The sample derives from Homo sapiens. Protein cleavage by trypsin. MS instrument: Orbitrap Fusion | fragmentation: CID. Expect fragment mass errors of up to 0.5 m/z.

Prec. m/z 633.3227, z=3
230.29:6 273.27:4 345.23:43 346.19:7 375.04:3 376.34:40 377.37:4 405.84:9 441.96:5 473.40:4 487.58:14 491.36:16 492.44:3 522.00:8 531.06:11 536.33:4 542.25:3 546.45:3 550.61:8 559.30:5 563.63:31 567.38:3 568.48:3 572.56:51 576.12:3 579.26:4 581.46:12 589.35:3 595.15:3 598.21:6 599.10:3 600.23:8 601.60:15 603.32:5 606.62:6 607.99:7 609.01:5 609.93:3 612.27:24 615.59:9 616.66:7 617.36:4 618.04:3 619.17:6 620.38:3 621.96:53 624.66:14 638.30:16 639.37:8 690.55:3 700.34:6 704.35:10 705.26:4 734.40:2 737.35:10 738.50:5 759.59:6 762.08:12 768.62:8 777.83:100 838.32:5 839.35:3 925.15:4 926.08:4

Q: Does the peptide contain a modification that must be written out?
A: Affirmative: a TMT 6/10/11-plex tag on the N-terminus, carbamidomethylation on C5 and a TMT 6/10/11-plex tag on K12.

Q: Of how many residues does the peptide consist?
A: Residues: 12.

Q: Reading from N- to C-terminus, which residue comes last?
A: Residue: lysine (K).

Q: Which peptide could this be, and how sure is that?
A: [TMT6plex]-DPHAC[Carbamidomethyl]YSTVFDK[TMT6plex]
Estimated probability: 0.99

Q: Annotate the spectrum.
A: 777.83 y11 2+ | 621.96 b9-H2O 2+ | 572.56 b8-H2O 2+ | 345.23 b1 | 376.34 y1 | 491.36 y2 | 638.30 y3 | 487.58 b6 2+ | 624.66 y8 2+ | 762.08 b11 2+ | 581.46 b8 2+ | 531.06 b7 2+ | 704.35 b10 2+ | 737.35 y4 | 405.84 b5 2+ | 639.37 y3 isotope | 522.00 b7-H2O 2+ | 738.50 y4 isotope | 377.37 y1 isotope | 579.26 b3 | 492.44 y2 isotope

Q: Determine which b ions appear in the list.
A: b1, b3, b5, b6, b7, b8, b10 and b11.